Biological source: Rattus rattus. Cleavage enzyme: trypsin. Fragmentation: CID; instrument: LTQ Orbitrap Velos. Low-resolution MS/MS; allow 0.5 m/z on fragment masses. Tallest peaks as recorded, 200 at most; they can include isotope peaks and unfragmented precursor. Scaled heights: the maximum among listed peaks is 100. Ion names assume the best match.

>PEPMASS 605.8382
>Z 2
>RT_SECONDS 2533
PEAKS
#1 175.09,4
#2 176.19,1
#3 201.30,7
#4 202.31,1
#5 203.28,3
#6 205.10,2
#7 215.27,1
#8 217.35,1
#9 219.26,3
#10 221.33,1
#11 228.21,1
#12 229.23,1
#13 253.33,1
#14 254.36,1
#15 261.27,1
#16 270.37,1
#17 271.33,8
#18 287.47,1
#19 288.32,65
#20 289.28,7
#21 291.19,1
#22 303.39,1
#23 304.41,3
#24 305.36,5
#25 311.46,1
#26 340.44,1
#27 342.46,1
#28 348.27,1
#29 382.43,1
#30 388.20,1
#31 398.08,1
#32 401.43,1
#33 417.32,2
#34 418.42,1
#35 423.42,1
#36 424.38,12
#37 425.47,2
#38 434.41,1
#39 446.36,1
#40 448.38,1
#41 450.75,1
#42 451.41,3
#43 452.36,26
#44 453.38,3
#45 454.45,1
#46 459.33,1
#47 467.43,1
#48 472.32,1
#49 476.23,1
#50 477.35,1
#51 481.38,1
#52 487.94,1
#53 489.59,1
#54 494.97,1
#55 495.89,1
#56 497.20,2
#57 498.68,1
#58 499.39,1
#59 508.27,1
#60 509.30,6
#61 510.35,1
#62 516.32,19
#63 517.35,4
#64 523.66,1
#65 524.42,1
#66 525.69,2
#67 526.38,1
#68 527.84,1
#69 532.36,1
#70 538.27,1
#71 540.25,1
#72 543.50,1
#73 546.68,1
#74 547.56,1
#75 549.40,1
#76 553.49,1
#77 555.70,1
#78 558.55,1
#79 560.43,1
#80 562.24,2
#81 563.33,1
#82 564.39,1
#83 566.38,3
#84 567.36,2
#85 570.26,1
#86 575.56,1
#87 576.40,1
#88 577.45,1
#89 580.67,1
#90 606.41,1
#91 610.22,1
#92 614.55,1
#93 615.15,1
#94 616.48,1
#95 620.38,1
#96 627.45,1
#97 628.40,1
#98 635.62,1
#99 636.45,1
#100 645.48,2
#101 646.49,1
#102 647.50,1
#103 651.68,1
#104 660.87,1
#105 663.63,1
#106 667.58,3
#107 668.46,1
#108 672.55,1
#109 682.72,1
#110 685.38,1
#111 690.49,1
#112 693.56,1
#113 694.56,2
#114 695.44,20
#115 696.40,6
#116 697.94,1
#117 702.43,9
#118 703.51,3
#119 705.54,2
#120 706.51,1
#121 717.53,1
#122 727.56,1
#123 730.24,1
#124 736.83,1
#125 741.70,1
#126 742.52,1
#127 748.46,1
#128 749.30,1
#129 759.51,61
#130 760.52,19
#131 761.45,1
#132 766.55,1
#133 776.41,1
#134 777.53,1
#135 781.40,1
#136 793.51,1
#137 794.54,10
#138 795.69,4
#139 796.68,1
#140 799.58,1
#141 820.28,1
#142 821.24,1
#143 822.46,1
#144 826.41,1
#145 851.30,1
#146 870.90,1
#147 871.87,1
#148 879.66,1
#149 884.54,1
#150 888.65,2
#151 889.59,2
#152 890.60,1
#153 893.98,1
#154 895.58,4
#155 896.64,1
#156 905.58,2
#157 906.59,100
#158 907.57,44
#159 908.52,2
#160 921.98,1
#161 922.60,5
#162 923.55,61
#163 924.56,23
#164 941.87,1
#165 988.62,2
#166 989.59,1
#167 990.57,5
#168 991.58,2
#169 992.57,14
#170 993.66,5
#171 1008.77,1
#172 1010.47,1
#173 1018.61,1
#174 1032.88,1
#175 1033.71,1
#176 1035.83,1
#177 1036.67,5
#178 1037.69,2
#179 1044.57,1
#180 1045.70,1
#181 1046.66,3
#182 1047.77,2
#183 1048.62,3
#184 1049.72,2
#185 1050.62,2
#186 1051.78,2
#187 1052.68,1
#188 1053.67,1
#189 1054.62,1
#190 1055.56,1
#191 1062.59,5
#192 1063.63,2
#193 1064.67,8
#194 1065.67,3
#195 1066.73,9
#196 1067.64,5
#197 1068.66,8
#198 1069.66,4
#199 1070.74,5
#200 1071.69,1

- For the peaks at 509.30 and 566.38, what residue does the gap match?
  Observed 57.08, residue mass 57.02, matched to glycine (G).

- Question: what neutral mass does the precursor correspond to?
  In daltons, 1209.662, from (m/z − 1.00728) × 2.

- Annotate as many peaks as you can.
  175.09 [y1], 288.32 [y2], 417.32 [y3], 516.32 [y4], 702.43 [y6], 759.51 [y7], 452.36 [b1], 509.30 [b2], 566.38 [b3], 695.44 [b4], 794.54 [b5], 923.55 [b6], 1036.67 [b7], 271.33 [y2-NH3], 424.38 [a1], 895.58 [a6], 418.42 [y3 M+1], 453.38 [b1 M+1], 510.35 [b2 M+1], 517.35 [y4 M+1], 696.40 [b4 M+1], 703.51 [y6 M+1], 760.52 [y7 M+1], 795.69 [b5 M+1], 924.56 [b6 M+1], 1037.69 [b7 M+1]

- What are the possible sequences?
  [iTRAQ8plex]-FGGEVELR
Est. probability: 0.99

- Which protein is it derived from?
  Ribose-5-phosphate isomerase (Rpia, D4A7L6, Rattus norvegicus), residues 226 to 233.

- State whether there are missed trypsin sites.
  No site was missed.

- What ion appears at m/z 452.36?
  Peak at m/z 452.36, assigned b1: the first residue (F), charge 1+.

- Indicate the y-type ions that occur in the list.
  y1, y2, y3, y4, y6 and y7.